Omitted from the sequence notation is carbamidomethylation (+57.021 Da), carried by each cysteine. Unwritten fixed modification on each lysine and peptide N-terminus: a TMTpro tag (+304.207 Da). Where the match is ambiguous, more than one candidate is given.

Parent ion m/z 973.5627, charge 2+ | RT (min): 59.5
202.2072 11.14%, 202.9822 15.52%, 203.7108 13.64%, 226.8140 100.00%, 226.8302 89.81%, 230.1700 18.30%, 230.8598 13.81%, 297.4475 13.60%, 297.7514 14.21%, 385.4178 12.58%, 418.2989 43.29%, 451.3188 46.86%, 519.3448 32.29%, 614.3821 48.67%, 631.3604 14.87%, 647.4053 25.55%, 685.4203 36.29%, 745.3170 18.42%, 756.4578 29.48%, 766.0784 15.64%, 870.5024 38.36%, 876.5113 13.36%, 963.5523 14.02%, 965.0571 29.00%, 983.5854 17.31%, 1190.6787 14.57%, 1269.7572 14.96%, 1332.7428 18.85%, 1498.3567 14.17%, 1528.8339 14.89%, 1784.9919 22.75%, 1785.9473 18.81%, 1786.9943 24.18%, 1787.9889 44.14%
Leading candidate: LTQTQSLNAAYK
P(correct): 99%
Mods: only the fixed ones | Elemental formula: C74[13C]14H146N18[15N]4O26 | Error: -1.1 ppm | Matched intensity: 46% | Bonds covered: 10 of 11 | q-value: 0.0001 | Taxon: Bdellovibrio bacteriovorus | Observed mass: 1945.111 Da | Residues whose order the peaks leave open: T4-Q5
Identified fragments: 418.2989 is b1 | 451.3188 is y1 | 519.3448 is b2 | 614.3821 is y2 | 647.4053 is b3 | 685.4203 is y3 | 756.4578 is y4 | 870.5024 is y5 | 876.5113 is b5 | 963.5523 is b6 | 965.0571 is precursor-17(2+) | 983.5854 is y6 | 1190.6787 is b8 | 1332.7428 is b10 | 1528.8339 is y11

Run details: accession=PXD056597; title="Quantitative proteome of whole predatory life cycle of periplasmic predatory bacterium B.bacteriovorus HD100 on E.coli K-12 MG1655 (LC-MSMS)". Derived from Bdellovibrio bacteriovorus HD100. Sample conditions: strain: HD100 and K-12 MG1655; material: cell pellet; genotype: wild type; medium: Ca/HEPES buffer. Enzymatic digestion was performed using trypsin. Acquisition was done on Orbitrap Fusion Lumos.